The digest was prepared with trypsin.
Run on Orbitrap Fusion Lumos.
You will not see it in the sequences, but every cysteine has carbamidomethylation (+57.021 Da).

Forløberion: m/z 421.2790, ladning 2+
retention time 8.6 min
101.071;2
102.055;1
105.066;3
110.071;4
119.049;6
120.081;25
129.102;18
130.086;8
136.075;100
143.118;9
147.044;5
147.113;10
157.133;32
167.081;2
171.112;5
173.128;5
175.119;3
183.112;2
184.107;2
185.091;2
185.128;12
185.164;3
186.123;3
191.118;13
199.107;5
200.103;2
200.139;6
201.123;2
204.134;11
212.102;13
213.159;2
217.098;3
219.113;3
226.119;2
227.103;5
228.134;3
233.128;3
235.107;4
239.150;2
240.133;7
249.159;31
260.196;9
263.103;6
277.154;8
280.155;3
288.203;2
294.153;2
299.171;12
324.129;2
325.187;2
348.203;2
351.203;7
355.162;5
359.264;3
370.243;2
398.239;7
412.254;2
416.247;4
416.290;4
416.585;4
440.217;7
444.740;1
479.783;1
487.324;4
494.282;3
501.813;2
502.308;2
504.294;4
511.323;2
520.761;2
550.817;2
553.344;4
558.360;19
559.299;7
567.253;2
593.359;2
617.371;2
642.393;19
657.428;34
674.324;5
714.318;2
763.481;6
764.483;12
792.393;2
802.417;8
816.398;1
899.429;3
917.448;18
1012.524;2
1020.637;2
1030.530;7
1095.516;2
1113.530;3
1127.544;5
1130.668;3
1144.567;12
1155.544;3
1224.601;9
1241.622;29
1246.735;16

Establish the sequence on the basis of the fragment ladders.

The precursor m/z of 421.2790 at charge 2+ translates to a neutral mass of 840.543 Da.

y series, reading in from the C-terminus, initial value water plus a proton (19.018):
y1 147.113: +128.095 = K
y2 260.196: +113.083 = L/I
y3 359.264: +99.068 = V
y4 487.324: +128.060 = Q
y5 558.360: +71.036 = A
y6 657.428: +99.068 = V
Subtract the last y ion from the whole peptide (MH+): 184.12 = maybe A + L/I; order not shown

Partial sequence: <gap 184.12>VAQVLK. L = Leu or Ile.

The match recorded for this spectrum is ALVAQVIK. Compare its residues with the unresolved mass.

AL accounts for the 184.12 gap (calc. 184.121).
Whole peptide: calculated 840.543 Da, measured 840.543.

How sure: secure
Peak assignments: imm(Q) 101.071, y1-H2O 129.102, y1-NH3 130.086, y1 147.113, a2 157.133, b2 185.128, y2 260.196, y3 359.264, y4 487.324, y5 558.360, y6 657.428